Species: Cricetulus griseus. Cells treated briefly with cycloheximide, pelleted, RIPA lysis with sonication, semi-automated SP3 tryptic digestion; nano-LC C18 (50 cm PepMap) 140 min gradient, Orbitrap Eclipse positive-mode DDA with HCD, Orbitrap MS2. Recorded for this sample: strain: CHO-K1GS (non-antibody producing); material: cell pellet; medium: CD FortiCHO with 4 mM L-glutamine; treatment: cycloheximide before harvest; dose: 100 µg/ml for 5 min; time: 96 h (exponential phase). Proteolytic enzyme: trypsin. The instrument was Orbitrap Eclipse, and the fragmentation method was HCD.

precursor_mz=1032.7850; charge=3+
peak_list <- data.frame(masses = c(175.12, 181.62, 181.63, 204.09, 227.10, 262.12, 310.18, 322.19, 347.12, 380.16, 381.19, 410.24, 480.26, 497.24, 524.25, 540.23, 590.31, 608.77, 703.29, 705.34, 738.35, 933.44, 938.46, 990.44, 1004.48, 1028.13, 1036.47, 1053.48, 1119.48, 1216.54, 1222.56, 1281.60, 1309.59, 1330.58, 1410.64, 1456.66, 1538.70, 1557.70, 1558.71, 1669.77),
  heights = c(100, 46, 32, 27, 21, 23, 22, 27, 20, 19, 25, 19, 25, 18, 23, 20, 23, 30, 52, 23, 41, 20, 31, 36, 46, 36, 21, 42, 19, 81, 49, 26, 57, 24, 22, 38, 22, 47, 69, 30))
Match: WC[+57.0215]SFLDNLTEELEENPESTVYDDYK (0.90)
Molecular formula: C136H194N30O51S | Monoisotopic mass: 3095.3230 Da | Error: +3.3 ppm | Bond coverage: 9 of 24 | Protein: Nucleolar protein 10 (Nol10, G3HB02) | Protein's organism: Cricetulus griseus | Residues whose order the peaks leave open: W1-C2, S3-L8, T9-E14, S18-V20, Y24-K25
Peak assignments:
- 310.18: y2
- 540.23: y4
- 703.29: y5
- 990.44: y8
- 1119.48: y9
- 1216.54: y10
- 608.77: y10^2+
- 1330.58: y11
- 347.12: b2
- 1036.47: b8